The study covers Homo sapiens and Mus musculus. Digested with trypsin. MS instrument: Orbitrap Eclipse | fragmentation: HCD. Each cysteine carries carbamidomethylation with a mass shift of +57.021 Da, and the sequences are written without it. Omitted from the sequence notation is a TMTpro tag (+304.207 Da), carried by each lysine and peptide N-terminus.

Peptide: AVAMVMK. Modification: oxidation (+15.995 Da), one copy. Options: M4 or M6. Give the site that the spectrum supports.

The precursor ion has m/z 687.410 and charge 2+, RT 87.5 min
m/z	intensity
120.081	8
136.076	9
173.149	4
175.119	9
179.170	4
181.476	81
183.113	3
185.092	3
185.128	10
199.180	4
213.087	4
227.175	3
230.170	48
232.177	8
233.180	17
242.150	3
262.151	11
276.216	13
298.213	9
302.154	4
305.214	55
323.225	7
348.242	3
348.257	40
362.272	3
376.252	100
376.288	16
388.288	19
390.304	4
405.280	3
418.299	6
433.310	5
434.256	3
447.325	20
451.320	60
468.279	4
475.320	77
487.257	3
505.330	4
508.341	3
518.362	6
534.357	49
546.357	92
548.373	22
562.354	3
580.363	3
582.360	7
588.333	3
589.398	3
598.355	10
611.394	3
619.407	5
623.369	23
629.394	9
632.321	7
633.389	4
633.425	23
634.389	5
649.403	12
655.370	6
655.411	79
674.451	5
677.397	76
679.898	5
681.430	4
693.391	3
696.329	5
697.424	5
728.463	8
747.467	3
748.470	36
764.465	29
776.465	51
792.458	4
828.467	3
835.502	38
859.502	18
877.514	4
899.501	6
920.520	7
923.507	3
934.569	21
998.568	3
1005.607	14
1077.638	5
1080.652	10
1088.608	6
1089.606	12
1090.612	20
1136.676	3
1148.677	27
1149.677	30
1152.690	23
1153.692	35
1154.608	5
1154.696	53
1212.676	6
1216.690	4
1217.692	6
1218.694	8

The assignment to M6 agrees with y(2) at 598.355, b(4) at 677.397 and b(5) at 776.465, while the assignment to M4 does not. The residue carrying it is M6: AVAMVM(ox)K.

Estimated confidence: near certain
Fragment matches: 302.154: int VAM, 305.214: cleaved tag, 348.257: a(1), 376.252: b(1), 433.310: y(1)-18, 447.325: a(2), 451.320: y(1), 475.320: b(2), 518.362: a(3), 534.357: y(2)-64, 546.357: b(3), 598.355: y(2), 633.425: y(3)-64, 649.403: a(4), 655.411: precursor-64(2+), 677.397: b(4), 697.424: y(3), 748.470: a(5), 764.465: y(4)-64, 776.465: b(5), 828.467: y(4), 835.502: y(5)-64, 859.502: b(6)-64, 899.501: y(5), 923.507: b(6), 934.569: y(6)-64, 998.568: y(6)